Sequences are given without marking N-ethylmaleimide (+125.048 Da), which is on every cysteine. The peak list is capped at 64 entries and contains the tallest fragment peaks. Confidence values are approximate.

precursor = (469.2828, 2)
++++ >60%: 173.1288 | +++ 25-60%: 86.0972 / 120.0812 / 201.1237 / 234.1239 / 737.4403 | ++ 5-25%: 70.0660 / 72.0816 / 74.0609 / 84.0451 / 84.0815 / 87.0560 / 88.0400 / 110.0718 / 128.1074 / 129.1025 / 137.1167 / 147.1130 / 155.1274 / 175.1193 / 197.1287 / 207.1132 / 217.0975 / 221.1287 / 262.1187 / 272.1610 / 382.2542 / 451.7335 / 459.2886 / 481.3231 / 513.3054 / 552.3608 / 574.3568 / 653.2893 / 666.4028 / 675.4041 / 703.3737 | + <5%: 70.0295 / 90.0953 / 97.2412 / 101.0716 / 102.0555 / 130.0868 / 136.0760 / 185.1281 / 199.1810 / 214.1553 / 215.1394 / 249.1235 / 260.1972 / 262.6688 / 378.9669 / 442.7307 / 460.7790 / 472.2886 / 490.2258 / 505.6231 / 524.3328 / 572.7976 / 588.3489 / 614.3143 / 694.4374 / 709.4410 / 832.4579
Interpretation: SLANAVNLK[+8.0142]
Reliability: 99%
Other candidates: none close
Mods: a heavy SILAC label on K9 | Calculated monoisotopic mass: 936.5484 Da | Matched intensity: 47% | Cleavages seen: 6 of 8 | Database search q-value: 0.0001 | Observed mass: 936.551 Da | Order not fixed by the main ion series: S1-L2, N7-L8
Fragment matches:
| m/z | ion |
|---|---|
| 72.0816 | immonium V |
| 86.0972 | immonium L/I |
| 87.0560 | immonium N |
| 137.1167 | y1-H2O |
| 155.1274 | y1 |
| 173.1288 | a2 |
| 185.1281 | LA internal |
| 201.1237 | b2 |
| 272.1610 | b3 |
| 382.2542 | y3 |
| 481.3231 | y4 |
| 552.3608 | y5 |
| 666.4028 | y6 |
| 737.4403 | y7 |

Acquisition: Sample organism: Drosophila melanogaster. Sample conditions: strain: S2R+; material: cells; silac mix: Hakai knockdown (heavy) vs lacZ control knockdown (light), forward. Proteolysis was carried out with trypsin. MS instrument: Q Exactive Plus | fragmentation: HCD.